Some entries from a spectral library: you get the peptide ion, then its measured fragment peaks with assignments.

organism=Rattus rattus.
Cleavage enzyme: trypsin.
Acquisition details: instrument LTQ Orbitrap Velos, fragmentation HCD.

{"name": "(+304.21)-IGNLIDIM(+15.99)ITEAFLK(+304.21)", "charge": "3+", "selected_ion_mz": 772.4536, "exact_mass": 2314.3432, "MZ": [103.395,129.102,139.087,141.094,143.101,145.103,147.110,149.117,159.104,161.111,163.111,169.134,175.119,180.102,197.128,201.124,201.184,203.102,203.184,205.190,213.087,215.122,215.138,219.194,221.194,223.201,229.118,231.097,233.132,261.127,280.166,285.155,302.134,305.209,342.203,344.163,351.725,376.154,390.298,404.277,418.293,429.089,445.120,451.315,465.780,475.315,490.261,513.267,564.398,589.358,649.876,661.902,674.446,691.392,702.442,711.468,716.358,782.504,815.526,913.529,930.554,1043.638,1126.677,1190.667], "h": [5,4,5,11,9,12,11,4,4,4,6,6,14,10,10,11,32,5,24,12,4,6,4,21,14,7,12,14,15,12,4,5,9,16,6,13,13,11,7,6,51,14,100,54,5,10,5,4,23,66,9,5,14,5,62,13,6,9,25,5,97,18,4,6], "ion": ["","","","","","","","","","","","","","","internal-IT-H2O","internal-ID-CO","","internal-TE-CO","","","internal-TE-H2O","","internal-IT","","","","internal-ID","internal-TE","internal-IM(+15.99)-CO","internal-IM(+15.99)","","internal-GNL","internal-TEA","tag ion","internal-LID","","","internal-DIM(+15.99)","a1+","","b1+","","","y1+","","b2+","","","y2+","b3+","","","a4+","","b4+","y3+","","y4+","b5+","b6-NH3+","b6+","b7+","b8-CH4SO+","b8+"]}
Conf.: 99%

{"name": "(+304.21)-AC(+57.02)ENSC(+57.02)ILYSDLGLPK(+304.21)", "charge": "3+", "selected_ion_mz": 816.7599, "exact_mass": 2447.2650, "MZ": [102.055,110.071,129.103,133.043,136.076,139.086,141.094,143.100,145.104,147.109,175.119,187.126,201.105,201.124,201.184,203.184,205.190,215.120,219.194,221.194,223.109,223.201,229.118,249.160,274.686,284.180,305.210,348.123,366.129,376.246,390.183,424.693,425.200,429.089,433.212,433.703,445.120,447.098,451.316,459.203,459.704,536.279,548.369,665.320,718.475,779.366,848.384,866.396,935.418,998.427,1008.407,1009.413,1026.427,1111.508,1139.508,1252.585,1514.318], "h": [1,2,1,2,15,1,2,2,3,2,3,1,2,1,10,5,3,1,5,3,1,2,1,3,1,1,3,2,1,8,2,2,1,15,2,2,100,2,6,1,1,3,17,3,2,3,2,3,7,2,1,1,7,1,3,2,1], "ion": ["E immonium","","","C(cam) immonium","Y immonium","","","","","","","","","","","","","","","","","","","","y2++","","tag ion","internal-YSD-H2O","internal-YSD","b1+","","","","","","","","","y1+","","","b2+","y2+","b3+","y4+","b4+","b5-H2O+","b5+","","a6+","b6-H2O+","b6-H2O+ 13C","b6+","a7+","b7+","b8+",""]}
Conf.: 99%

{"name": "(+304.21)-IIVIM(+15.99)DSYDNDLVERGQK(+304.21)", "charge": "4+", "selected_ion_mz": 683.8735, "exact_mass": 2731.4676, "MZ": [136.076,141.094,143.101,145.106,147.109,175.119,180.102,185.165,199.072,201.184,203.184,205.190,213.160,219.194,221.194,223.107,261.127,263.070,305.210,315.727,332.091,350.101,355.070,359.028,376.154,390.299,396.751,404.278,418.294,429.089,445.120,451.316,461.273,501.314,503.383,510.806,530.382,531.377,567.347,602.452,616.342,624.864,629.441,630.446,636.394,673.373,680.426,681.885,730.886,739.398,743.529,744.400,809.468,815.437,820.930,864.445,886.474,913.445,921.959,937.528,963.474,963.978,1051.568,1058.556], "h": [21,6,6,6,6,4,16,5,5,19,11,4,5,12,6,4,4,15,13,9,3,3,4,11,7,9,6,12,83,7,17,8,5,6,7,8,3,100,32,8,5,8,4,87,5,4,8,24,3,19,22,5,6,12,13,14,16,4,14,4,5,7,6,4], "ion": ["Y immonium","","","","","","","internal-IV-CO","","","","","internal-IV","","","","internal-IM(+15.99)","internal-M(+15.99)D","tag ion","","internal-M(+15.99)DS-H2O","internal-M(+15.99)DS","","","internal-IM(+15.99)D","a1+","y4++","","b1+","","","y1+","y5++","","a2+","y6++","","b2+","y7++","a3+","y8-NH3++","y8++","","b3+","y3+","y9-NH3++","","y9++","y10-NH3++","y10++","b4+","","","","y11++","y12++","","y13-NH3++","y13++","","","","",""]}
Conf.: 99%

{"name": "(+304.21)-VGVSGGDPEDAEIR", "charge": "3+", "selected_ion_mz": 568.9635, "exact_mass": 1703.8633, "MZ": [102.055,129.102,139.087,141.094,143.101,145.061,145.102,147.109,153.108,157.097,158.092,175.119,199.108,201.087,201.185,202.082,203.184,219.195,221.195,226.119,227.103,230.078,271.177,288.203,305.209,315.198,316.115,317.110,326.156,342.130,343.708,376.283,404.277,406.201,413.165,415.206,417.246,429.089,434.251,444.723,445.120,445.216,445.265,451.315,461.299,488.283,532.374,542.211,560.367,603.310,629.388,647.400,704.420,714.340,732.352,761.443,806.453,812.383,829.405,858.456,876.470,944.433,1001.453,1058.476], "h": [3,6,3,6,5,12,6,5,4,3,5,22,19,3,6,12,5,5,3,5,16,7,5,37,12,4,4,20,3,20,3,8,53,5,4,27,5,12,4,32,51,12,9,5,79,36,16,8,33,46,4,10,5,9,35,8,4,3,100,4,63,5,6,5], "ion": ["E immonium","internal-GV-CO","","","","internal-SG","","","","internal-GV","y1-NH3+","y1+","internal-PE-CO","internal-AE","","internal-SGG","","","","","internal-PE","internal-GGD","y2-NH3+","y2+","tag ion","","internal-EDA","internal-SGGD","","internal-DPE","","a1+","b1+","y7-H2O++","internal-PEDA","y7++","y3+","","","","","","","","b2+","y4+","a3+","internal-PEDAE","b3+","y5+","b4-H2O+","b4+","b5+","y6-H2O+","y6+","b6+","","y7-NH3+","y7+","b7-H2O+","b7+","y8+","y9+","y10+"]}
Conf.: 99%